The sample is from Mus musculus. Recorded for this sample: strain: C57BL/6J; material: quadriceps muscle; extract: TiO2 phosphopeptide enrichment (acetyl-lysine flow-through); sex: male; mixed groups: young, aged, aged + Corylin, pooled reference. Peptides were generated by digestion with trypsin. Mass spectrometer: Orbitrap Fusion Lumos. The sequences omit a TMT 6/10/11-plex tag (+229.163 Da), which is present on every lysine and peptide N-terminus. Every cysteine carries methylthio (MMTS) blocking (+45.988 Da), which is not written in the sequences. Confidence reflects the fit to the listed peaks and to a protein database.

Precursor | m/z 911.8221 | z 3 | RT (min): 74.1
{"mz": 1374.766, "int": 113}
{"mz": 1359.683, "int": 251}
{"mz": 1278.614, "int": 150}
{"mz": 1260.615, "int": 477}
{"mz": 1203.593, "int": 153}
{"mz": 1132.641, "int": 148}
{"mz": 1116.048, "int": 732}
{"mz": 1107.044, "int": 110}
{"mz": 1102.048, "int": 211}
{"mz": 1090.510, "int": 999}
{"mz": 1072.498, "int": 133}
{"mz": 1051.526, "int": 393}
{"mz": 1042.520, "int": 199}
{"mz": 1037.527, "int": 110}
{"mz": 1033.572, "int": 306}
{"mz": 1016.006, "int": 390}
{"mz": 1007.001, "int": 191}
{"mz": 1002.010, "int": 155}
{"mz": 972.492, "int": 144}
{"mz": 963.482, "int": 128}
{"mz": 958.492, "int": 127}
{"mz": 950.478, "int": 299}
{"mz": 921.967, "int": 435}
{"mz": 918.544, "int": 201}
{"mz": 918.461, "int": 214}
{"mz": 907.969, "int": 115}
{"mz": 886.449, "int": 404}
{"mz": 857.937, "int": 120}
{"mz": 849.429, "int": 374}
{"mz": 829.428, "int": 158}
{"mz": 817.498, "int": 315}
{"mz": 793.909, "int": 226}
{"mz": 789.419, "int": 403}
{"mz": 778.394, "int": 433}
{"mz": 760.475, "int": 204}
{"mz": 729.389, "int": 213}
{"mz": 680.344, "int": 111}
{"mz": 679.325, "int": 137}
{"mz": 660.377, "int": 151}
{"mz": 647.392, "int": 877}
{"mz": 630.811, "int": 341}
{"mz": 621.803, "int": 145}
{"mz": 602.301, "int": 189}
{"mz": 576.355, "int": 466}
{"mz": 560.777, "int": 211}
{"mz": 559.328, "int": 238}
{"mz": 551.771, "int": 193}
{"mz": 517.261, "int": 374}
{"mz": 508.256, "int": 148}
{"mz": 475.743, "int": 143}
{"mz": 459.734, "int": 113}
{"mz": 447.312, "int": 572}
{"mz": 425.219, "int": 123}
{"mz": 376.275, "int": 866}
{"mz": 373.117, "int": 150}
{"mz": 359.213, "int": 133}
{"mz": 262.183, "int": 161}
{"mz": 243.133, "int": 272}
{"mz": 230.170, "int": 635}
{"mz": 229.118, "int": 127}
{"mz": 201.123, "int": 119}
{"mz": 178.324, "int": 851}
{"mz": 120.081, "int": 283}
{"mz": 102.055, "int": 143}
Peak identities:
- y1+, 376.275
- y2+, 447.312
- y3+, 576.355
- y4+, 647.392
- y5+, 760.475
- y6+, 817.498
- y7+, 918.544
- y8+, 1033.572
- y9+, 1132.641
- y11+, 1374.766
- b3+, 559.328
- b4+, 660.377
- b5+, 789.419
- b6+, 918.461
- b8+, 1090.510
- b9+, 1203.593
- b10+, 1260.615
- b11+, 1359.683
- b8-H2O+, 1072.498
- immonium E, 102.055
- tag ion, 230.170
Proposed peptides:
1. SLETEEGDLGVLEVDTGIAEAK (prob. 0.99)
Mods: only the fixed ones | Molecular formula: C112[13C]8H199N25[15N]2O44 | Monoisotopic mass: 2732.4373 Da | Precursor error: +2.6 ppm | Matched intensity: 44% | Bonds covered: 17 of 21 | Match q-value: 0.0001 | Protein's organism: Mus musculus | Residues whose order the peaks leave open: S1-E3, G7-D8, L12-E13